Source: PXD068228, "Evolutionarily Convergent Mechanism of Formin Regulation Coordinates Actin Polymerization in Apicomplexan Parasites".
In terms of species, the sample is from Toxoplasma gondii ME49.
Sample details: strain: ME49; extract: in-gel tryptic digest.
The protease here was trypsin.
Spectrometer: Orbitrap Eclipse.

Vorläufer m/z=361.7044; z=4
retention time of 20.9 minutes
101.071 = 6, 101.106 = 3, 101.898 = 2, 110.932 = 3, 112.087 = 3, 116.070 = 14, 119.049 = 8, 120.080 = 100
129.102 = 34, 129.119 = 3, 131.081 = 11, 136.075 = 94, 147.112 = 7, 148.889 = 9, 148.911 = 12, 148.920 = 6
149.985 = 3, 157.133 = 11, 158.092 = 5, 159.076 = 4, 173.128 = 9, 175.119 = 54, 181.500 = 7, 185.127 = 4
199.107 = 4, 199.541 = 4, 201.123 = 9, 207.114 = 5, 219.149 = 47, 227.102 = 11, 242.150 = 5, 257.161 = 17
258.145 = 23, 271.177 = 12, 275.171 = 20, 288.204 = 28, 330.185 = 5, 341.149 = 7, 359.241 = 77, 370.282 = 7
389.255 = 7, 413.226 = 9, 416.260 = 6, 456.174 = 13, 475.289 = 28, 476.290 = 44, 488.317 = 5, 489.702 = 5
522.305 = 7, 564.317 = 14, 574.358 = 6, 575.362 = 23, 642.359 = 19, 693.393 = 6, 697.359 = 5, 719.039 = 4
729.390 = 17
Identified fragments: 101.106 = a1; 112.087 = immonium R-NH3; 129.102 = b2++; 136.075 = immonium Y; 158.092 = y1-NH3; 175.119 = y1; 271.177 = y2-NH3; 288.204 = y2; 359.241 = y3; 370.282 = b3; 413.226 = b7++; 456.174 = internal PEND; 522.305 = y4; 693.393 = b6-NH3
Sequence: KKIPENDPYALR
Match probability: 0.99
Molecular formula: C65H106N18O19; Error: +0.2 ppm; Matched intensity: 39%; Species: Toxoplasma gondii